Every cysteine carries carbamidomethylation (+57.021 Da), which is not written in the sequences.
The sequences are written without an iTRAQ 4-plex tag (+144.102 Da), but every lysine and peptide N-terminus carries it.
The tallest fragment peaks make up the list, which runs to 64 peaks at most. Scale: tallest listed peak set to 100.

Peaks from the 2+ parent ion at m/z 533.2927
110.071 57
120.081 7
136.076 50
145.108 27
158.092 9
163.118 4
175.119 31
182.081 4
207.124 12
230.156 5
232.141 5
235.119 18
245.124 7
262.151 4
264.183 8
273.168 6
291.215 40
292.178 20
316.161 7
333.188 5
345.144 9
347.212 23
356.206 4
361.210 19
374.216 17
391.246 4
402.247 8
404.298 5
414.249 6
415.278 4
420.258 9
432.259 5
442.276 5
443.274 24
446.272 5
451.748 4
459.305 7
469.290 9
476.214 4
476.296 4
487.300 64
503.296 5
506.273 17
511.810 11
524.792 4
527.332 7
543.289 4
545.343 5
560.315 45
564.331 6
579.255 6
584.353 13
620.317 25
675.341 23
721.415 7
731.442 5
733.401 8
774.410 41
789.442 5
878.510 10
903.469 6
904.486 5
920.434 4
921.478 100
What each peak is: [(560.32, "y5"), (774.41, "y7"), (175.12, "y1"), (145.11, "intact tag"), (620.32, "b4"), (675.34, "y6"), (292.18, "b1"), (506.27, "b3"), (158.09, "y1-NH3"), (733.40, "b5"), (264.18, "a1"), (120.08, "imm(F)"), (316.16, "y3-NH3"), (245.12, "y2-NH3"), (446.27, "y4"), (333.19, "y3"), (543.29, "y5-NH3"), (262.15, "y2"), (391.25, "b2")]
Candidate: FVDNIASR
Estimated probability: 0.99
Modified residues: only the fixed ones | Calculated monoisotopic mass: 1064.5736 Da | Explained intensity: 32% | Cleavages seen: 7 of 7 | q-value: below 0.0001 | Protein match: Small ribosomal subunit protein mS27 (Mrps27, Q8BK72) | Measured neutral mass: 1064.571 Da | Order not fixed by the main ion series: none

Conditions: The sample originates from Mus musculus. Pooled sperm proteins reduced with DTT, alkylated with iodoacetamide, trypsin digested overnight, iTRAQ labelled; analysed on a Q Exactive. Proteins were proteolysed with trypsin. Mass spectrometer used: Q Exactive.